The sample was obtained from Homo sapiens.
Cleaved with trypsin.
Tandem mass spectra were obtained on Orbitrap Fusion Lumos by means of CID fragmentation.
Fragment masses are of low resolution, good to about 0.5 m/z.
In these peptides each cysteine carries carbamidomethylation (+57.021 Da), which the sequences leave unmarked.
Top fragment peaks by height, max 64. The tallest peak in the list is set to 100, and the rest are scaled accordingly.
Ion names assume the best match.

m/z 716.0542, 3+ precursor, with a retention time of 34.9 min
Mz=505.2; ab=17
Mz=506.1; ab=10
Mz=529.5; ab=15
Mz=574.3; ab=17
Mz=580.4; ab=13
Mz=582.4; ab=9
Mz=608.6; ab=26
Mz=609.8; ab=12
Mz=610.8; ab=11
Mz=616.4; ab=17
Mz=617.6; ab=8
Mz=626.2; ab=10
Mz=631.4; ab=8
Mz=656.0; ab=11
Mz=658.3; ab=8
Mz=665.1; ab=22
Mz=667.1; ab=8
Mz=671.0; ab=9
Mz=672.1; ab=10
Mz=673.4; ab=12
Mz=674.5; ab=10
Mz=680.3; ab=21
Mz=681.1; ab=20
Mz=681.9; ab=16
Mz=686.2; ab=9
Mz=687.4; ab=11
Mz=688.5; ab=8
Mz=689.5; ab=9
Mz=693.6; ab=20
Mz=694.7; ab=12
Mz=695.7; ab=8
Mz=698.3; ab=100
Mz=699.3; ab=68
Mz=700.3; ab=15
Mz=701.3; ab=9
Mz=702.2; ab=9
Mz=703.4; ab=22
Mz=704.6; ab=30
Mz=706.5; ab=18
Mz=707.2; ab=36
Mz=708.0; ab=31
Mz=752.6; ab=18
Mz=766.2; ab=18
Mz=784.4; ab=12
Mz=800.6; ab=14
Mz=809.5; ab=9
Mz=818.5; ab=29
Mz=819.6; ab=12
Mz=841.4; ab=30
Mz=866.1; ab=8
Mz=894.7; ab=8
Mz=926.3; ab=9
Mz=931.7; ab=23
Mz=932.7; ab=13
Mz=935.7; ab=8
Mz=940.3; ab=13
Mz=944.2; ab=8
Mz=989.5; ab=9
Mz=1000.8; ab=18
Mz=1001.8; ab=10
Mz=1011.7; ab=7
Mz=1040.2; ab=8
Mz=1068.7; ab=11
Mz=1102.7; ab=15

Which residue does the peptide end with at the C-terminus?
K, lysine.

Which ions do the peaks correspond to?
529.5 y5
616.4 y6
703.4 y7
818.5 y8
931.7 y9
989.5 b9
1102.7 b10
608.6 b11 2+
665.1 b12 2+
766.2 b14 2+
809.5 b15 2+
1000.8 b19 2+ or y19-H2O 2+
617.6 y6 M+1
819.6 y8 M+1
932.7 y9 M+1

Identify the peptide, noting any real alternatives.
KLSETEDSVIIIDSSPTALK - 0.99

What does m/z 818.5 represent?
m/z 818.5 is y8: the last 8 residues (DSSPTALK), charge 1+.

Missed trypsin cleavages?
1 left uncut: after K1.

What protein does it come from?
ATPase family AAA domain-containing protein 5 (ATAD5, Q96QE3), residues 742 to 761.

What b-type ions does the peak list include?
b9, b10, b11, b12, b14 and b15.